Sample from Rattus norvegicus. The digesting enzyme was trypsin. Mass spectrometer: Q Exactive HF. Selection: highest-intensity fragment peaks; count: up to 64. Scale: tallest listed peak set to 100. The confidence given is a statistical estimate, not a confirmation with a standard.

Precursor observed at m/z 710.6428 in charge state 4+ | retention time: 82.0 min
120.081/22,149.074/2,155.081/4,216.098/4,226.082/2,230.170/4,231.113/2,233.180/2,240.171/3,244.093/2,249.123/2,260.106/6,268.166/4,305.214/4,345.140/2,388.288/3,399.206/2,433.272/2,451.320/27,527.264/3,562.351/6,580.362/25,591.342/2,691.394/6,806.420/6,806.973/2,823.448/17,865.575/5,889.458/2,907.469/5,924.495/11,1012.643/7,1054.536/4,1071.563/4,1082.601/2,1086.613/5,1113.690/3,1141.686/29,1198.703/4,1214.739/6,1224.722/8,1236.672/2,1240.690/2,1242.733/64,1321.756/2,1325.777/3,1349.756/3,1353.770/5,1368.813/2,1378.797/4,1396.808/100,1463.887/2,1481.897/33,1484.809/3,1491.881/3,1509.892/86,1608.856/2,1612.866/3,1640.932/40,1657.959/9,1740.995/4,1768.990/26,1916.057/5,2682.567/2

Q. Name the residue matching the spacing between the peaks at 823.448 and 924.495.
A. The peaks are 101.047 apart, matching threonine (T) with residue mass 101.048.

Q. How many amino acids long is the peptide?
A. It contains 16 residues.

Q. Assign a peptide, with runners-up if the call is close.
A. (tmtpro)-QK(tmtpro)FETPGIMQFTNEEK(tmtpro) 99%

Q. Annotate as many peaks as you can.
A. 1396.808 = b7, 1509.892 = b8, 1242.733 = b5, 1640.932 = b9, 1481.897 = a8, 1141.686 = b4, 451.320 = y1, 1768.990 = b10, 580.362 = y2, 120.081 = imm. F, 823.448 = y4, 924.495 = y5, 1224.722 = b5-H2O, 1012.643 = b3, 691.394 = y3-H2O, 562.351 = y2-H2O, 1214.739 = a5, 260.106 = internal MQ, 806.420 = y4-NH3, 865.575 = b2, 1916.057 = b11, 907.469 = y5-NH3, 1740.995 = a10, 1071.563 = y6, 155.081 = internal PG, 216.098 = internal TN, 268.166 = internal PGI, 1054.536 = y6-NH3, 305.214 = cleaved tag, 1378.797 = b7-H2O, 527.264 = internal PGIMQ, 1491.881 = b8-H2O, 1113.690 = a4, 231.113 = internal FT-H2O, 244.093 = internal NE, 1368.813 = a7, 433.272 = b1, 249.123 = internal FT, 345.140 = internal TNE, 226.082 = internal NE-H2O, 399.206 = internal PGIM